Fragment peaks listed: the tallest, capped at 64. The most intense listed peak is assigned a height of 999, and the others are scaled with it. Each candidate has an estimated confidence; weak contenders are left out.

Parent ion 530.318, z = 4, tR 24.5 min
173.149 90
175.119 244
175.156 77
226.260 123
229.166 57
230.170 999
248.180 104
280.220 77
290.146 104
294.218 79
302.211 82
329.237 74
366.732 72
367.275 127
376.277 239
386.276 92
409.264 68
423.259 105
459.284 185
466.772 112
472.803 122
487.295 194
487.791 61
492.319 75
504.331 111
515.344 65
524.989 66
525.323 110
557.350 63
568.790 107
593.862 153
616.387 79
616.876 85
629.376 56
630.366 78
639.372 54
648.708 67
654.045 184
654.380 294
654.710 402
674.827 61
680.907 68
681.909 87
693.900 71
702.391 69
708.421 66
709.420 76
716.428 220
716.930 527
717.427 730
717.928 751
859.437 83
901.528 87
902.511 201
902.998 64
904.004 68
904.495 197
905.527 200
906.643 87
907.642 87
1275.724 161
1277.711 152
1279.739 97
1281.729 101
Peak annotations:
ion	m/z
y1	175.119
tag ion	230.170
b1^2	294.218
y3^2	302.211
y4^2	366.732
y6^2	466.772
b4^2	472.803
y2-17	515.344
b6^2	593.862
b7^2	629.376
b11^3	648.708
b8^2	693.900
y10^2	702.391
y9	1275.724
Suggested sequence: [TMT6plex]-K[TMT6plex]QQTLEAEEAK[TMT6plex]R (90%)
PTMs: a TMT 6/10/11-plex tag on the N-terminus, a TMT 6/10/11-plex tag on K1 and a TMT 6/10/11-plex tag on K11
Chemical formula: C83[13C]12H163N22[15N]3O28
Calculated monoisotopic mass: 2117.2413 Da
Cleavages seen: 9 of 11
Taxon: Homo sapiens
Measured neutral mass: 2117.243 Da

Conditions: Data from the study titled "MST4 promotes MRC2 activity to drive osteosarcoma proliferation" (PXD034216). Species: Homo sapiens. The sample: strain: SaOS-2; material: osteosarcoma cells; tmt mix: MST4 overexpression and empty vector control, three replicates each. Digestion enzyme: trypsin. Acquisition: HCD on Orbitrap Fusion.